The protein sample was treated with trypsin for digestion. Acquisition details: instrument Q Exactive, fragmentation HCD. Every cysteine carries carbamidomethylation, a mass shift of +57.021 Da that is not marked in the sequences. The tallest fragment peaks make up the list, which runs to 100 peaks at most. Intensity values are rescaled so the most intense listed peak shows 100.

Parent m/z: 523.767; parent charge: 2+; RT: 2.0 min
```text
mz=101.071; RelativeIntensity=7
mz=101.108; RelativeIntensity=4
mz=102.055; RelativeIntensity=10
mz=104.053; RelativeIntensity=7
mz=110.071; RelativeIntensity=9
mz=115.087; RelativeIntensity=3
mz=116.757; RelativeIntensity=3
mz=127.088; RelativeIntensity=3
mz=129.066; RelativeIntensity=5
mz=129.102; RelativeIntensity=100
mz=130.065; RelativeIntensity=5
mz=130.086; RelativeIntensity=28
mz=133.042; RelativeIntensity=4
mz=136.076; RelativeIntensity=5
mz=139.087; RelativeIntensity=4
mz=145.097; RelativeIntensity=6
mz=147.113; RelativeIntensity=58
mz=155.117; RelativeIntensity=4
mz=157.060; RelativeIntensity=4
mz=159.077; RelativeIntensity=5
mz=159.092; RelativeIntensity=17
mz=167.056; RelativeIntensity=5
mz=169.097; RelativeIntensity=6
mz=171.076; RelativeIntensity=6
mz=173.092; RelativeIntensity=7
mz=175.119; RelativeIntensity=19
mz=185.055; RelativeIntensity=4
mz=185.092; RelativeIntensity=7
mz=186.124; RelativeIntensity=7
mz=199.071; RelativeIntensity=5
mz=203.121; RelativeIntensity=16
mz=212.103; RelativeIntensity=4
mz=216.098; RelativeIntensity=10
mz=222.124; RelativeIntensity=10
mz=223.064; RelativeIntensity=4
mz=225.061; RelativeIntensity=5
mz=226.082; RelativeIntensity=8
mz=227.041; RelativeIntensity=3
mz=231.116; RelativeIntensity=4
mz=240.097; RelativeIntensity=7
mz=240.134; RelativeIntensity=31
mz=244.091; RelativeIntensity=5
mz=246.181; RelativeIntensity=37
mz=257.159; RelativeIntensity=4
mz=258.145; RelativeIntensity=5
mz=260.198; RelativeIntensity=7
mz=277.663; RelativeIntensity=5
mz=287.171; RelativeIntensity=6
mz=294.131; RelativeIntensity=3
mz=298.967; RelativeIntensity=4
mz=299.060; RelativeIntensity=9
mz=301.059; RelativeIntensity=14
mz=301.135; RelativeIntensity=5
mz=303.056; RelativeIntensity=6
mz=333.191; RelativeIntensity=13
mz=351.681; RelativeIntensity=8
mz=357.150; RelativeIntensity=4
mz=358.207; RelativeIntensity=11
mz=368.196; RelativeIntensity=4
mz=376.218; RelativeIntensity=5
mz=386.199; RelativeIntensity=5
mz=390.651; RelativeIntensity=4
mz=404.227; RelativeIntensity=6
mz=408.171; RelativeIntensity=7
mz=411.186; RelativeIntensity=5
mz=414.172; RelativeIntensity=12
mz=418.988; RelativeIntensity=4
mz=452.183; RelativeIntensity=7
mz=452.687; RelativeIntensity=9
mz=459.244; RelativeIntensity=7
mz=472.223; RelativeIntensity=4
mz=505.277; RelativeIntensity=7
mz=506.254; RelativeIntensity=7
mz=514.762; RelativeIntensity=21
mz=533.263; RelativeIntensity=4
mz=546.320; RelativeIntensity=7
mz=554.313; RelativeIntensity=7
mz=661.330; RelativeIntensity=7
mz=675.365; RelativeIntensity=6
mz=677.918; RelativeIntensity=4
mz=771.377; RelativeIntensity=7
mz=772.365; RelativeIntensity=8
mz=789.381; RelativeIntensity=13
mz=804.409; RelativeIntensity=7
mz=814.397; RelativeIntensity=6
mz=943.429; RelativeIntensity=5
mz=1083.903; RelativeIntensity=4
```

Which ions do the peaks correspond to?
y1 at 147.113; y2 at 333.191; y3 at 404.227; y4 at 533.263; y5 at 661.330; y6 at 789.381; y7(2+) at 459.244; b2 at 258.145; b3 at 386.199; y1-H2O at 129.102; y1-NH3 at 130.086; y6-H2O at 771.377; y6-NH3 at 772.365; b2-H2O at 240.134; b3-H2O at 368.196; a1 at 102.055; a3 at 358.207; p-H2O(2+) at 514.762; immonium Q at 101.071; immonium K at 101.108; immonium W at 159.092

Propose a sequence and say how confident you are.
#1 EKQQEAWK | 0.99

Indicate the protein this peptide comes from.
Leucine-rich repeat-containing protein DDB_G0290503 isoform X1 (LOC106569441, A0ABM3CUI0), residues 371 to 378.

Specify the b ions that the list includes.
b2 and b3.